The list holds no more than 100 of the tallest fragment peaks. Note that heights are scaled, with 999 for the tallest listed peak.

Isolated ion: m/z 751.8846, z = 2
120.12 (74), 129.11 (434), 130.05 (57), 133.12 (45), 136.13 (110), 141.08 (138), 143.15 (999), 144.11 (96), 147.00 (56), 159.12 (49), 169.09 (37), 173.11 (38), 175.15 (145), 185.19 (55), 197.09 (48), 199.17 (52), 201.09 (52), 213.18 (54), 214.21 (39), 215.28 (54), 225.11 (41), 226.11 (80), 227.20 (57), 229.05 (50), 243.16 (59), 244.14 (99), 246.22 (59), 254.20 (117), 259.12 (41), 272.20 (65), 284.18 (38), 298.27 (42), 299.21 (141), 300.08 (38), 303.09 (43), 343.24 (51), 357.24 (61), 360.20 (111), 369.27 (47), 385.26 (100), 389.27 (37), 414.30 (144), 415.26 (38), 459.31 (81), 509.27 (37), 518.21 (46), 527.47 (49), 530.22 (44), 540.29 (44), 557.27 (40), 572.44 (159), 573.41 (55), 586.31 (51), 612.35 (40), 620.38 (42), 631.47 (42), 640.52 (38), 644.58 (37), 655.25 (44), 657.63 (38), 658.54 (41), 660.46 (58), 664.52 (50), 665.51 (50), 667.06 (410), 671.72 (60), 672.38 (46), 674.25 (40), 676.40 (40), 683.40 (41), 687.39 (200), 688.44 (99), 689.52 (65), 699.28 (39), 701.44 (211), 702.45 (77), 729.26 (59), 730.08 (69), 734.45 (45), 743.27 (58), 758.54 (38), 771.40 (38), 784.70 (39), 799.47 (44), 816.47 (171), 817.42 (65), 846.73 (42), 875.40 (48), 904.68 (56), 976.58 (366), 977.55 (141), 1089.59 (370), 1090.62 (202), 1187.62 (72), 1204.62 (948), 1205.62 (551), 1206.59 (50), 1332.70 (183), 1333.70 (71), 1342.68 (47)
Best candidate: (+57.02)-IKDLC(+57.02)DELVNAR - 0.90
Mods: carbamidomethylation on the N-terminus and carbamidomethylation on C5 | Formula: C62H107N19O22S | Calculated mass: 1501.7559 Da | Intensity explained: 61% | Protein match: Uncharacterized protein (A0A913WWE5) | Species: Exaiptasia diaphana
Peak identities: 175.15 y1+ | 246.22 y2+ | 360.20 y3+ | 459.31 y4+ | 572.44 y5+ | 701.44 y6+ | 816.47 y7+ | 976.58 y8+ | 1089.59 y9+ | 1204.62 y10+ | 1332.70 y11+ | 667.06 y11++ | 299.21 b2+ | 414.30 b3+ | 527.47 b4+ | 687.39 b5+ | 343.24 y3-NH3+ | 683.40 y6-H2O+ | 799.47 y7-NH3+ | 1187.62 y10-NH3+ | 509.27 b4-H2O+ | 143.15 a1+ | 415.26 b3+ iso1 | 573.41 y5+ iso1 | 688.44 b5+ iso1 | 702.45 y6+ iso1 | 817.42 y7+ iso1 | 977.55 y8+ iso1 | 1090.62 y9+ iso1 | 1205.62 y10+ iso1 | 1333.70 y11+ iso1

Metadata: Organism(s): Exaiptasia diaphana. Experimental condition: material: host tissue fraction (symbionts removed). Protease for the digest: trypsin. The instrument in this experiment was Orbitrap Fusion Lumos; ions were fragmented by HCD. Expect fragment mass errors of up to 0.5 m/z.